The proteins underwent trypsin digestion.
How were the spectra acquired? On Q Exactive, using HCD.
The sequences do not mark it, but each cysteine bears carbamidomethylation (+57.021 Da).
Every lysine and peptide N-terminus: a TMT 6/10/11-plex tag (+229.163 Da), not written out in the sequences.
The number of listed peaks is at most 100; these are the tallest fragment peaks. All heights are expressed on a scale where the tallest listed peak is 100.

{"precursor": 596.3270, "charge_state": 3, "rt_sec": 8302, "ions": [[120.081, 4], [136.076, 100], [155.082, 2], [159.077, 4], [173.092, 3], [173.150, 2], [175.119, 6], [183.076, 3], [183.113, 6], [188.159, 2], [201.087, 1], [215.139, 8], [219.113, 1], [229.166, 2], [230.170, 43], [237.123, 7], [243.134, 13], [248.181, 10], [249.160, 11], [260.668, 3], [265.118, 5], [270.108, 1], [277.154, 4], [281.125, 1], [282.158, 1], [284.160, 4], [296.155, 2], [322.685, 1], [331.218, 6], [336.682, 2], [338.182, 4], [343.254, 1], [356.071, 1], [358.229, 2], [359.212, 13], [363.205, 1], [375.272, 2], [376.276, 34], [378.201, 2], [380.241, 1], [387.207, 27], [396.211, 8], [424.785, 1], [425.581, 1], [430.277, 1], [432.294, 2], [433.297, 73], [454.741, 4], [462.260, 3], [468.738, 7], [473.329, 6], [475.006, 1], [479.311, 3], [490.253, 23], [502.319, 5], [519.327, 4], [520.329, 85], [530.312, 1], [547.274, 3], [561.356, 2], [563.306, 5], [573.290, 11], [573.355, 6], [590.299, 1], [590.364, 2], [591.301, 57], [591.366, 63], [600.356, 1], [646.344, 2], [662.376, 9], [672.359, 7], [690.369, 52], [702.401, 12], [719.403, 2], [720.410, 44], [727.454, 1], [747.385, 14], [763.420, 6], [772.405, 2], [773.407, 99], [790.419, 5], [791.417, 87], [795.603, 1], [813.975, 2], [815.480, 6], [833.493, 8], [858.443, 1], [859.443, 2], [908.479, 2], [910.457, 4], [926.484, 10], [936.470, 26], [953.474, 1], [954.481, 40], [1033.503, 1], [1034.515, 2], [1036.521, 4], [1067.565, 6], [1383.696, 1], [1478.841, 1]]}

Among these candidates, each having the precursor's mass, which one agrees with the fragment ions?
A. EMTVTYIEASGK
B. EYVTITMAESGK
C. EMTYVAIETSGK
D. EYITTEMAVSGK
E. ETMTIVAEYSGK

The answer is A. The b and y ion matches total 14 for A, 7 for B, 7 for C, 5 for D and 6 for E.

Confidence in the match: 0.99
What each peak is: immonium Y 136.076, internal AS 159.077, internal EA-CO 173.092, internal EA-H2O 183.076, internal EA 201.087, internal IE-CO 215.139, tag ion 230.170, internal TY-CO 237.123, internal IE 243.134, internal YI-CO 249.160, y3(2+) 260.668, internal TY 265.118, internal YI 277.154, a1 331.218, b1 359.212, y1 376.276, internal TYI 378.201, y2 433.297, a2 462.260, b2 490.253, y3-H2O 502.319, y3 520.329, a3 563.306, b3-H2O 573.290, y4-H2O 573.355, b3 591.301, y4 591.366, a4 662.376, b4-H2O 672.359, b4 690.369, y5-H2O 702.401, y5 720.410, a5 763.420, b5-H2O 773.407, b5 791.417, y6-H2O 815.480, y6 833.493, a6 926.484, b6-H2O 936.470, b6 954.481, b7 1067.565